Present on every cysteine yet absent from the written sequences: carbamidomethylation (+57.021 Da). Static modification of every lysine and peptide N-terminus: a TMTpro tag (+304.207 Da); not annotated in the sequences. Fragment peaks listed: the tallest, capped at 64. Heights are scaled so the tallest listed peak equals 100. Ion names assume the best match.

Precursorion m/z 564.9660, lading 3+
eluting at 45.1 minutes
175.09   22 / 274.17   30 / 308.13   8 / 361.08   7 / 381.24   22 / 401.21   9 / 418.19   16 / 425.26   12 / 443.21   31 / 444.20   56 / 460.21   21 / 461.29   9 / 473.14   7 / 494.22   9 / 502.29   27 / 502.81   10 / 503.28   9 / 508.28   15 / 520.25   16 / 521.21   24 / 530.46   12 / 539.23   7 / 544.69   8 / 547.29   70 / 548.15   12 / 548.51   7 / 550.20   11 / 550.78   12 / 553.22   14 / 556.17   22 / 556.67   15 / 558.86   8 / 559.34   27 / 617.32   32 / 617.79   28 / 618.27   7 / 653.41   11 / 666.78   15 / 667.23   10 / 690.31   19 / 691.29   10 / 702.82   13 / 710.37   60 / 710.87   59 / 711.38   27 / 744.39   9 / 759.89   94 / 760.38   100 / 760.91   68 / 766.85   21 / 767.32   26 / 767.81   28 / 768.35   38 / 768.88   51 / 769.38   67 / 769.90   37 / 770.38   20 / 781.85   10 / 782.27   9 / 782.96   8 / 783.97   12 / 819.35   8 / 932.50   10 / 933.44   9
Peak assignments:
* 175.09 = y1
* 361.08 = y3
* 381.24 = b5++
* 460.21 = y4
* 502.29 = b7++
* 547.29 = a3
* 617.79 = b9++
* 666.78 = b10++
* 690.31 = y6
* 691.29 = y6 iso1
* 744.39 = b5-NH3
* 760.38 = b12++
* 819.35 = y7
* 932.50 = y8
Hits:
1) RGGGELETEVADR	99%
Calculated monoisotopic mass: 1691.8763 Da | Bonds covered: 6 of 12 | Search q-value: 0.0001 | Precursor neutral mass: 1691.876 Da | Stretches of unproven order: R1-E5, T8-E9, A11-D12

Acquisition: The sample comes from Streptomyces formicae. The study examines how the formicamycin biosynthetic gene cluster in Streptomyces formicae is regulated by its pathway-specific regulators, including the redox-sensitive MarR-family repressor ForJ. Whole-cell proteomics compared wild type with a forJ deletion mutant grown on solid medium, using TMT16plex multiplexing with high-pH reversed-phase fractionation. Sample conditions: material: whole-cell biomass; medium: SFM agar; time: 5 days growth. Cleavage enzyme: trypsin. Which instrument and fragmentation? Orbitrap Eclipse and CID. Low-resolution MS/MS; allow 0.5 m/z on fragment masses.